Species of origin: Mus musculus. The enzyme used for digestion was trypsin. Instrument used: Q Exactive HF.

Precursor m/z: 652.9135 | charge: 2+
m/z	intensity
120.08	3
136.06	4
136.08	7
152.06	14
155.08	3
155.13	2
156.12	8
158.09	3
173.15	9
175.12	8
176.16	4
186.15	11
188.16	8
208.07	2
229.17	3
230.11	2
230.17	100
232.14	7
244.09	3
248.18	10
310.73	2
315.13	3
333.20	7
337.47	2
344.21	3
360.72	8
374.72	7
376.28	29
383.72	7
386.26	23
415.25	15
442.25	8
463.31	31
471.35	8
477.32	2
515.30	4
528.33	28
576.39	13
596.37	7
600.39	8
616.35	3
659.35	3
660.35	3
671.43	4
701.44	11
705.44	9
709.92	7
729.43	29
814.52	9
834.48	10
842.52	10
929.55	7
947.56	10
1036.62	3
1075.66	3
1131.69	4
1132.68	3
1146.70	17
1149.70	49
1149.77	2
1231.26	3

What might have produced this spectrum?
LK[TMT6plex]EEISK[TMT6plex] (confidence 0.99)

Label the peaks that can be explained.
mz,ion
376.28,y1
463.31,y2
576.39,y3
705.44,y4
834.48,y5
596.37,y6^2+
471.35,b2
600.39,b3
729.43,b4
842.52,b5
929.55,b6
344.21,y4-H2O^2+
701.44,a4
814.52,a5
616.35,internal K[TMT6plex]EE
230.17,intact tag